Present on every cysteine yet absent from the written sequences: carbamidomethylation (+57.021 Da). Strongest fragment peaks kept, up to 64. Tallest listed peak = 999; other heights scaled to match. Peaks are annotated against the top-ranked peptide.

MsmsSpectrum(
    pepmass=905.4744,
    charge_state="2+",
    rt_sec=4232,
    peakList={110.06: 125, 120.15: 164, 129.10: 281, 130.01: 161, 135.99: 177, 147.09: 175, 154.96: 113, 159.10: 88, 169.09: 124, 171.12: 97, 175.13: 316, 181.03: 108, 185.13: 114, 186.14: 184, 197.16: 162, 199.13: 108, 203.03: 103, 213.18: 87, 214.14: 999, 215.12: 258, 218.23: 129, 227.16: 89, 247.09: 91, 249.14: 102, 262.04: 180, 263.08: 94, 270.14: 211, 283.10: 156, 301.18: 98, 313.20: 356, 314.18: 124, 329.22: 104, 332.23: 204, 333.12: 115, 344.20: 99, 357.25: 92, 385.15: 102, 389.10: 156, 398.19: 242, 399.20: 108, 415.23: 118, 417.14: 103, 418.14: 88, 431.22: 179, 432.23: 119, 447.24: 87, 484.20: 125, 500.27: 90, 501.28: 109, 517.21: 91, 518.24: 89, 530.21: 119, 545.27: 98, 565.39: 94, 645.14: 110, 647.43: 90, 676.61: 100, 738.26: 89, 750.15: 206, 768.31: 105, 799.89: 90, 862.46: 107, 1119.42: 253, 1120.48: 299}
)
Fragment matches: 120.15 = imm. F; 129.10 = y1-H2O; 135.99 = imm. Y; 147.09 = y1; 186.14 = a2; 197.16 = b2-NH3; 214.14 = b2; 218.23 = y2; 313.20 = b3; 332.23 = y3; 431.22 = y4; 500.27 = b5-NH3; 517.21 = b5; 530.21 = y5; 647.43 = y11^2
Sequences that fit:
* VNVFGYDLEKDVVNAK | very strong
Modified residues: none; Theoretical neutral mass: 1808.9309 Da; Precursor mass error: +1.9 ppm; Intensity explained: 35%; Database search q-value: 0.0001; Neutral mass: 1808.934 Da; Stretches of unproven order: V1-N2, F4-G5, Y6-D11

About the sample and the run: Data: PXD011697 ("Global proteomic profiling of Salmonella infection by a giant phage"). organism=Salmonella phage SPN3US. The sample: material: cells; medium: M9CA medium with glucose. Protein digestion was performed with trypsin. The mass spectrometer used for acquisition was Orbitrap Fusion Lumos. Fragment m/z values are accurate only to about 0.5.